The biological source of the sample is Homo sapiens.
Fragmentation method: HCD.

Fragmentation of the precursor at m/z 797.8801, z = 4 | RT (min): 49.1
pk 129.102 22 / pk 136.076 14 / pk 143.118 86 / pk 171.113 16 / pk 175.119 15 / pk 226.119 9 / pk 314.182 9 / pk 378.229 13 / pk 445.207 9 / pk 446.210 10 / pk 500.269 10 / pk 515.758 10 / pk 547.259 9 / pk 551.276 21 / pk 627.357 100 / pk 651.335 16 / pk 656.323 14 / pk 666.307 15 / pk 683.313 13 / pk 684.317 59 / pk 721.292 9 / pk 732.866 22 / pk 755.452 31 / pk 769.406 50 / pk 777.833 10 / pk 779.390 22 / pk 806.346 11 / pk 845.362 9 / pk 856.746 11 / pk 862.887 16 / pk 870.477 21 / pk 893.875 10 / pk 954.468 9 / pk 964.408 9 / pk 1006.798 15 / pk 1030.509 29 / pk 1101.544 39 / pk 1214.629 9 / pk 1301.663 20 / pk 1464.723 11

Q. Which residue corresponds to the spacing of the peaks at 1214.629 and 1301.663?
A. Difference 87.034, in line with serine (S) (residue mass 87.032).

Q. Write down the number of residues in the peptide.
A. 27 amino acid residues.

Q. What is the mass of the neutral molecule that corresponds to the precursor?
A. 3187.491 Da, i.e. (m/z − 1.00728) × 4.

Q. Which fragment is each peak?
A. immonium Y (136.076); a2 (143.118); b2 (171.113); y1 (175.119); PQ internal (226.119); y5++ (314.182); y6++ (378.229); y8++ (515.758); y9++ (551.276); y5 (627.357); y11++ (651.335); y12++ (732.866); y6 (755.452); b14++ (806.346); y21+++ (856.746); b15++ (862.887); y7 (870.477); y16++ (954.468); y25+++ (1006.798); y8 (1030.509); y9 (1101.544); y10 (1214.629); y11 (1301.663); y12 (1464.723)

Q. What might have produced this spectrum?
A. GIGDMFHEKHESENLYSIAC[+57.0215]DKPQQVR
ID confidence: 0.99

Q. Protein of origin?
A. Collagen alpha-2(VI) chain (COL6A2, P12110), residues 758 to 784.